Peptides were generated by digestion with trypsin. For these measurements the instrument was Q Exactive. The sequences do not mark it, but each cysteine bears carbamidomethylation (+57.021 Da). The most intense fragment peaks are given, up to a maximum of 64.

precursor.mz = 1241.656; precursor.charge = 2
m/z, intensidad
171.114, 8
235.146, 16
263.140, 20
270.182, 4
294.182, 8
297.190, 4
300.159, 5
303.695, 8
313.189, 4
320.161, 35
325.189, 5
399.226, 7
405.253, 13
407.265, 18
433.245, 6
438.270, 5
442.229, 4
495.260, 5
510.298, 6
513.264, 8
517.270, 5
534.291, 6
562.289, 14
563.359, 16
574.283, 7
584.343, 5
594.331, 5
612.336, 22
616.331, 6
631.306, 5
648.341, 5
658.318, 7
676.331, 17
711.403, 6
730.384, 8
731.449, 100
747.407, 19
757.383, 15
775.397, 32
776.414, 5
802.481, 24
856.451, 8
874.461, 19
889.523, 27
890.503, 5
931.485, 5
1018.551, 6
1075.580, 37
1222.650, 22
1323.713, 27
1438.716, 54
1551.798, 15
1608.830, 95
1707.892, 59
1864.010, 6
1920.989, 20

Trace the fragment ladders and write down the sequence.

At charge 2+, a precursor m/z of 1241.656 gives a neutral mass of 2481.297 Da.

The y ions, taken from the C-terminus, build up from water plus a proton (19.018):
y2 294.182: +275.164 = a mass that would fit F + K
y3 407.265: +113.083 = L/I
y 563.359: +156.094 = a mass that would fit R, or G + V
y 731.449: +168.090 = a mass that would fit A + P
y 802.481: +71.032 = A
y 889.523: +87.042 = S
y 1018.551: +129.028 = E
y 1075.580: +57.029 = G
y 1222.650: +147.070 = F
y 1323.713: +101.063 = T
y 1608.830: +285.117 = an unread stretch
y 1707.892: +99.062 = V
y 1920.989: +213.097 = a mass that would fit N + V
From the end of the y ladder to the whole peptide (MH+): 561.32 = an unread stretch

For the b series, read from the N-terminus and start from a proton (1.007):
b2 263.140: +262.133 = a mass that would fit V + Y
b3 320.161: +57.021 = G
b4 433.245: +113.084 = L/I
b5 562.289: +129.044 = E
b 676.331: +114.042 = perhaps N, or G + G
b 775.397: +99.066 = V
b 874.461: +99.064 = V
b 931.485: +57.024 = G

Given the precursor mass, the b ion at 931.485 and the y ion at 1323.713 break bonds that are 228.11 apart: a mass that would fit D + L/I, or E + V

These singly charged ions give only part of the sequence: <gap 262.133>GLE<gap 114.042>VVG<gap 228.11>TFGESA<gap 168.090><gap 156.094>L<gap 275.164>. Any L could be I.

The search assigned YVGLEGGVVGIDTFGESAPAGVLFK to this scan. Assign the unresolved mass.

262.133 Da is YV, whose residues add up to 262.132.
114.042 Da is GG, whose residues add up to 114.043.
228.11 Da is ID, whose residues add up to 228.111.
168.090 Da is PA, whose residues add up to 168.090.
156.094 Da is GV, whose residues add up to 156.090.
275.164 Da is FK, whose residues add up to 275.163.
Whole peptide: calculated 2481.279 Da, measured 2481.297.

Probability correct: 99%
Annotated peaks:
294.182,y2
407.265,y3
563.359,y5
731.449,y7
802.481,y8
889.523,y9
1018.551,y10
1075.580,y11
1222.650,y12
1323.713,y13
1438.716,y14
1551.798,y15
776.414,y15++
1608.830,y16
1707.892,y17
1864.010,y19
1920.989,y20
263.140,b2
320.161,b3
433.245,b4
562.289,b5
676.331,b7
775.397,b8
874.461,b9
931.485,b10
658.318,b7-H2O
757.383,b8-H2O
856.451,b9-H2O
235.146,a2
405.253,a4
534.291,a5
648.341,a7
747.407,a8
171.114,int. GL
270.182,int. VGL
313.189,int. GGVV
325.189,int. PAGV
399.226,int. VGLE
438.270,int. PAGVL